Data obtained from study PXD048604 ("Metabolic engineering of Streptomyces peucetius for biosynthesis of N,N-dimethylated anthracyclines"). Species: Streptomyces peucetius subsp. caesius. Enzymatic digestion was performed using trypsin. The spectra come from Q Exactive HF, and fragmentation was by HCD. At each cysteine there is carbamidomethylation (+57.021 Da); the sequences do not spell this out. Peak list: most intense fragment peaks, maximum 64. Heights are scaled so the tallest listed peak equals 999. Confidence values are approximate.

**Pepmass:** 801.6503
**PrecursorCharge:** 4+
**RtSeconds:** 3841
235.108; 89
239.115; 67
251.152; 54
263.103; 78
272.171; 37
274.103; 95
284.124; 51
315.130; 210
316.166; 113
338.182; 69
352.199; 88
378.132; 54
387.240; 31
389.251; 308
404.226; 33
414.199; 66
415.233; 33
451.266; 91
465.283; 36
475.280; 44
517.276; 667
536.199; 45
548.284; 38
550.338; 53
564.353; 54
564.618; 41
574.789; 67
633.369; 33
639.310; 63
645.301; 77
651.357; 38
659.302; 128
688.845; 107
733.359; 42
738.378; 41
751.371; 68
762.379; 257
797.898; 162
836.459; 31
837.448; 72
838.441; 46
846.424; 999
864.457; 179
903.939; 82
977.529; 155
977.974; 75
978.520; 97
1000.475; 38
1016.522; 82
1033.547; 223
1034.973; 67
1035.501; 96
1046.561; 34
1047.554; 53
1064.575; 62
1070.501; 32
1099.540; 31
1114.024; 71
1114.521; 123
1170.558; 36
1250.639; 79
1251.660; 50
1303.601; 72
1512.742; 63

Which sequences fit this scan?
GEQVVTHLLSADFDPAFVEDPERFDITR, 99%

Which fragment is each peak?
| m/z | ion |
|---|---|
| 389.251 | y3 |
| 404.226 | y6++ |
| 1033.547 | y8 |
| 517.276 | y8++ |
| 574.789 | y9++ |
| 639.310 | y10++ |
| 688.845 | y11++ |
| 762.379 | y12++ |
| 797.898 | y13++ |
| 846.424 | y14++ |
| 564.618 | y14+++ |
| 903.939 | y15++ |
| 1070.501 | y18++ |
| 1114.024 | y19++ |
| 1170.558 | y20++ |
| 315.130 | b3 |
| 414.199 | b4 |
| 751.371 | b7 |
| 864.457 | b8 |
| 1064.575 | b10 |
| 1250.639 | b12 |
| 1512.742 | b14 |
| 1016.522 | y8-NH3 |
| 733.359 | b7-H2O |
| 1046.561 | b10-H2O |
| 1047.554 | b10-NH3 |
| 836.459 | a8 |
| 235.108 | internal-DF-CO |
| 239.115 | internal-TH |
| 251.152 | internal-HL |
| 263.103 | internal-DF |
| 274.103 | internal-SAD |
| 284.124 | internal-DPA |
| 316.166 | internal-PAF |
| 338.182 | internal-VTH |
| 352.199 | internal-THL |
| 378.132 | internal-DFD |
| 415.233 | internal-PAFV |
| 451.266 | internal-VTHL |
| 465.283 | internal-THLL |
| 645.301 | internal-PERFD |
| 659.302 | internal-PAFVED |
| 1114.521 | y19++ iso1 |